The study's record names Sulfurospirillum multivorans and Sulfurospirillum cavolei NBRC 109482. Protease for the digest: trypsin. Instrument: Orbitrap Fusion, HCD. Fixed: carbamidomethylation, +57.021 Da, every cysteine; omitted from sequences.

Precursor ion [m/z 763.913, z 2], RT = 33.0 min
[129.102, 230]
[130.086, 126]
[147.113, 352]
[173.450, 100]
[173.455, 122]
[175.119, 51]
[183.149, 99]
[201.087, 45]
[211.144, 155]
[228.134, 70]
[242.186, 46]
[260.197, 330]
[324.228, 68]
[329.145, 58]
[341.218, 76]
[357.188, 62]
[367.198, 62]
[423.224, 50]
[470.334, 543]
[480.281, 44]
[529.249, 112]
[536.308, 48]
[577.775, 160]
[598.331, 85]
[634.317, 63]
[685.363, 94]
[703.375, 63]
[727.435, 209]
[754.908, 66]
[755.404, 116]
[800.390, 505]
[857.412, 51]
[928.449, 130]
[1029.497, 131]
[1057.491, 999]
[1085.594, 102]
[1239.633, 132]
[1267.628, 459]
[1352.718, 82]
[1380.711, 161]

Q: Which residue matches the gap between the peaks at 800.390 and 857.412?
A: The gap comes to 57.022. The residue that fits is glycine (G), residue mass 57.021.

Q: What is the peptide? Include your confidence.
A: {"RAEQLSN(deam)GAEPLIK": "99%"}

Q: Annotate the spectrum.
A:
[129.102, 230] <y1-H2O>
[130.086, 126] <y1-NH3>
[147.113, 352] <y1>
[173.450, 100] <?>
[173.455, 122] <?>
[175.119, 51] <?>
[183.149, 99] <int(PL-CO)>
[201.087, 45] <int(AE)>
[211.144, 155] <int(PL)>
[228.134, 70] <?>
[242.186, 46] <y2-H2O>
[260.197, 330] <y2>
[324.228, 68] <int(PLI)>
[329.145, 58] <int(AEQ)>
[341.218, 76] <?>
[357.188, 62] <b3>
[367.198, 62] <?>
[423.224, 50] <?>
[470.334, 543] <y4>
[480.281, 44] <?>
[529.249, 112] <b10(2+)>
[536.308, 48] <?>
[577.775, 160] <b11(2+)>
[598.331, 85] <b5>
[634.317, 63] <b12(2+)>
[685.363, 94] <b6>
[703.375, 63] <?>
[727.435, 209] <y7>
[754.908, 66] <precursor-H2O(2+)>
[755.404, 116] <precursor-NH3(2+)>
[800.390, 505] <b7>
[857.412, 51] <b8>
[928.449, 130] <b9>
[1029.497, 131] <a10>
[1057.491, 999] <b10>
[1085.594, 102] <?>
[1239.633, 132] <a12>
[1267.628, 459] <b12>
[1352.718, 82] <y13-H2O>
[1380.711, 161] <b13>